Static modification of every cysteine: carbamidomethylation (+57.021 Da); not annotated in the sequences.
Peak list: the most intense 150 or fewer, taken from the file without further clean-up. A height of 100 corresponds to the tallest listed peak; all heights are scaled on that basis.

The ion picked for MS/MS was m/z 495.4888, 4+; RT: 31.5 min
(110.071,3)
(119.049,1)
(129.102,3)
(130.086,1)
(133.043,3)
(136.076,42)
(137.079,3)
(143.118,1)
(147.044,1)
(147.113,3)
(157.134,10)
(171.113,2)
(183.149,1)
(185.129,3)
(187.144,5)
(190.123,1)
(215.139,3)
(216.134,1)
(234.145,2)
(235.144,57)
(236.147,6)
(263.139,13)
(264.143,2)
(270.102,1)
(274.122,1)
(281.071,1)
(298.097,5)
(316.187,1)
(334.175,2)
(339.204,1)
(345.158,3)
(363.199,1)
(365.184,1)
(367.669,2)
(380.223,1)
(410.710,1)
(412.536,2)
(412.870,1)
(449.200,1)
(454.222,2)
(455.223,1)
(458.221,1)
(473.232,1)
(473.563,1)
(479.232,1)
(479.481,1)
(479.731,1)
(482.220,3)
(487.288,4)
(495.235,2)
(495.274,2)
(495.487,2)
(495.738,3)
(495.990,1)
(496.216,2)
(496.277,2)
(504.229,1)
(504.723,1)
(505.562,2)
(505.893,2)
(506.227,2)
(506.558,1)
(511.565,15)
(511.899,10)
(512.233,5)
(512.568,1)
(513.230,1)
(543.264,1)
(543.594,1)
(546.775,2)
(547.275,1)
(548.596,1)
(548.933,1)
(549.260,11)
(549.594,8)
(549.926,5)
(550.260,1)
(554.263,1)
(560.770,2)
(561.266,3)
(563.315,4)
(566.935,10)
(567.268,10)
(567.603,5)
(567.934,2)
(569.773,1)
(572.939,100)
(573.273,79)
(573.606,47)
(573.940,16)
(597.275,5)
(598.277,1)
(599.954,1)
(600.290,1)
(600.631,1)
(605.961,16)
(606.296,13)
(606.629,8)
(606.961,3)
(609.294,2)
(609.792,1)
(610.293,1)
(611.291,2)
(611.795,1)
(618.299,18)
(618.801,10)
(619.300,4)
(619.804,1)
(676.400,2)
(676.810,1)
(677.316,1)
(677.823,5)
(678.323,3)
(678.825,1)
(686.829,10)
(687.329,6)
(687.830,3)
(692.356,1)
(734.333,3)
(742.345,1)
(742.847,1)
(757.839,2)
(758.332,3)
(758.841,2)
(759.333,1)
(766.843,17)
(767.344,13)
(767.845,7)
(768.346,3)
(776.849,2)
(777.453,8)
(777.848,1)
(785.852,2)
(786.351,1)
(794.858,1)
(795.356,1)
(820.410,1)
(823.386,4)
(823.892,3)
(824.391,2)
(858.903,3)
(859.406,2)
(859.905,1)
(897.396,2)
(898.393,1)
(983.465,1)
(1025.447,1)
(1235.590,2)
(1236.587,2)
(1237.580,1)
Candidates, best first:
1) YVAICHPLQYHTMMSK (99%)
Modified residues: only the fixed ones
Formula: C88H135N23O23S3
Precursor mass error: -0.1 ppm
Bonds covered: 14 of 15
Stretches of unproven order: T12-M13
Explained peaks: 110.071 (immonium H), 129.102 (y1-H2O), 130.086 (y1-NH3), 133.043 (immonium C(cam)), 136.076 (immonium Y), 137.079 (immonium Y isotope), 143.118 (internal-VA-CO), 147.113 (y1), 157.134 (internal-AI-CO), 171.113 (internal-VA), 185.129 (internal-AI), 216.134 (y2-H2O), 234.145 (y2), 235.144 (a2), 236.147 (a2 isotope), 263.139 (b2), 264.143 (b2 isotope), 270.102 (internal-CH-CO), 274.122 (internal-IC), 298.097 (internal-CH), 334.175 (b3), 339.204 (internal-PLQ), 345.158 (internal-AIC), 365.184 (y3), 367.669 (y6++), 412.536 (y10+++), 412.870 (y10+++ isotope), 449.200 (y7++), 458.221 (y11+++), 482.220 (internal-AICH), 495.487 (parent++++), 495.738 (parent++++ isotope), 495.990 (parent++++ 2nd isotope), 504.229 (y8-H2O++), 511.565 (y12+++), 511.899 (y12+++ isotope), 512.233 (y12+++ 2nd isotope), 512.568 (y12+++ 3rd isotope), 549.260 (y13+++), 549.594 (y13+++ isotope), 549.926 (y13+++ 2nd isotope), 550.260 (y13+++ 3rd isotope), 560.770 (y9-H2O++), 569.773 (y9++), 572.939 (y14+++), 573.273 (y14+++ isotope), 573.606 (y14+++ 2nd isotope), 573.940 (y14+++ 3rd isotope), 597.275 (y5), 598.277 (y5 isotope), 605.961 (y15+++), 606.296 (y15+++ isotope), 606.629 (y15+++ 2nd isotope), 606.961 (y15+++ 3rd isotope), 609.294 (y10-H2O++), 609.792 (y10-H2O++ isotope), 610.293 (y10-H2O++ 2nd isotope), 618.299 (y10++), 618.801 (y10++ isotope), 619.300 (y10++ 2nd isotope), 619.804 (y10++ 3rd isotope), 677.823 (y11-H2O++), 678.323 (y11-H2O++ isotope), 678.825 (y11-H2O++ 2nd isotope), 686.829 (y11++), 687.329 (y11++ isotope), 687.830 (y11++ 2nd isotope), 734.333 (y6), 757.839 (y12-H2O++), 758.332 (y12-NH3++), 758.841 (y12-NH3++ isotope), 766.843 (y12++), 767.344 (y12++ isotope), 767.845 (y12++ 2nd isotope), 768.346 (y12++ 3rd isotope), 823.386 (y13++), 823.892 (y13++ isotope), 824.391 (y13++ 2nd isotope), 858.903 (y14++), 859.406 (y14++ isotope), 859.905 (y14++ 2nd isotope), 897.396 (y7), 898.393 (y7 isotope), 1025.447 (y8), 1235.590 (y10), 1236.587 (y10 isotope), 1237.580 (y10 2nd isotope)

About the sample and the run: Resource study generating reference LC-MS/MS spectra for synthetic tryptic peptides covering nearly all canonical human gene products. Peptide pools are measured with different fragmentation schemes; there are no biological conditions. Conditions of this sample: run type: standard. Fragmentation type: HCD. Sample: chemically synthesised peptides.